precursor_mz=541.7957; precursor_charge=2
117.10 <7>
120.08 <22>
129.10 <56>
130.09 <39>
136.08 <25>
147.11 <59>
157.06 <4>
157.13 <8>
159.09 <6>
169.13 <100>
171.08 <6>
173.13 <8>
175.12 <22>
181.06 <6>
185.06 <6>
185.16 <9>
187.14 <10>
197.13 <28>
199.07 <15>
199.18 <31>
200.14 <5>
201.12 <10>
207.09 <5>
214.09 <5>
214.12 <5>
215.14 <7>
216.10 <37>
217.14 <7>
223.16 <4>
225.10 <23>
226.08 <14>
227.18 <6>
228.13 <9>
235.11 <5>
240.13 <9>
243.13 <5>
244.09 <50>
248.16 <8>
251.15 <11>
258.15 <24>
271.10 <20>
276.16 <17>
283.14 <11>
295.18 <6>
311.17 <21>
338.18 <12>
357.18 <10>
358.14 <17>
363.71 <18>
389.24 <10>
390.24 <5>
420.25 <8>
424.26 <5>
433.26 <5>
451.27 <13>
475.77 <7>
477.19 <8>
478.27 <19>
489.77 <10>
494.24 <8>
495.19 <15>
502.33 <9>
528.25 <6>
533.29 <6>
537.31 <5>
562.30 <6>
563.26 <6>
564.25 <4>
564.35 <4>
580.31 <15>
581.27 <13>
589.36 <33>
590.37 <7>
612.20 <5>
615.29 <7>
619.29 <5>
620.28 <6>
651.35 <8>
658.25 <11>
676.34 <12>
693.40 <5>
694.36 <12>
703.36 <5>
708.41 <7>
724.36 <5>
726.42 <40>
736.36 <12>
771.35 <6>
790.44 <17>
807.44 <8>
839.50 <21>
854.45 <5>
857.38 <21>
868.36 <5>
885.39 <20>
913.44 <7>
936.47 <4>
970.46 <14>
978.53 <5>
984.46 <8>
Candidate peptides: {"NELHSLLEK": "99%"}
Calculated monoisotopic mass: 1081.5768 Da
Precursor error: +0.1 ppm
Backbone bonds with an ion: 7 of 8
Source protein: Uncharacterized protein (692858, A0A8R2G9S0)
Taxon: Bombyx mori
Residues the ladder does not order: N1-E2
Fragment annotation: 147.11: y1, 276.16: y2, 389.24: y3, 502.33: y4, 589.36: y5, 295.18: y5++, 726.42: y6, 363.71: y6++, 839.50: y7, 420.25: y7++, 244.09: b2, 357.18: b3, 494.24: b4, 581.27: b5, 807.44: b7, 936.47: b8, 129.10: y1-H2O, 130.09: y1-NH3, 258.15: y2-H2O, 708.41: y6-H2O, 475.77: y8-H2O++, 226.08: b2-H2O, 563.26: b5-H2O, 564.25: b5-NH3, 676.34: b6-H2O, 216.10: a2, 533.29: parent-NH3++, 338.18: int(LHS), 451.27: int(LHSL)

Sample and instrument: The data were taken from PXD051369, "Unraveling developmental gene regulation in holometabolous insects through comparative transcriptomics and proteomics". Taxonomy: Bombyx mori. Conditions of this sample: material: whole animal; time: egg, freshly laid (white); stage: egg. The protease used was trypsin. Data were collected with HCD fragmentation on Orbitrap Exploris 480.